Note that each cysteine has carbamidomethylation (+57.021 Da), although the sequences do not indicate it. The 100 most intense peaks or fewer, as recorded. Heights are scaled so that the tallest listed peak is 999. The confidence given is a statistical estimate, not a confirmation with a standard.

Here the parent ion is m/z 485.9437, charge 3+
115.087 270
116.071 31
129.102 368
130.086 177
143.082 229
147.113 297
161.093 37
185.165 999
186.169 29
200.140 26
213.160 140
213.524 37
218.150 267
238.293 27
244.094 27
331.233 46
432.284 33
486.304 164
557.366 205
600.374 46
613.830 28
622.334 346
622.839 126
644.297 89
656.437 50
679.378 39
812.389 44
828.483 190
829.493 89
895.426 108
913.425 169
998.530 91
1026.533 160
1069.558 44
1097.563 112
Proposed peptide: VIGVSRDEPATLAK
Est. probability: 0.90
PTMs: none | Mass error: -0.0 ppm | Intensity explained: 58% | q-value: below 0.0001 | Measured neutral mass: 1454.809 Da
Peak identities:
ion	m/z
a2	185.165
y1-H2O	129.102
y12²⁺	622.334
y1	147.113
y2	218.150
y1-NH3	130.086
b2	213.160
y12²⁺+i	622.839
y6	600.374
y3	331.233
y10-H2O	1069.558
y4	432.284
a2+i	186.169
y12-NH3²⁺	613.830
y2-H2O	200.140

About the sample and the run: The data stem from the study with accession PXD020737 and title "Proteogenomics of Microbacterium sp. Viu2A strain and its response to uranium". The sample material stems from Microbacterium sp. Sample conditions: strain: Viu2A. Digestion was done with trypsin. Instrument: Q Exactive HF.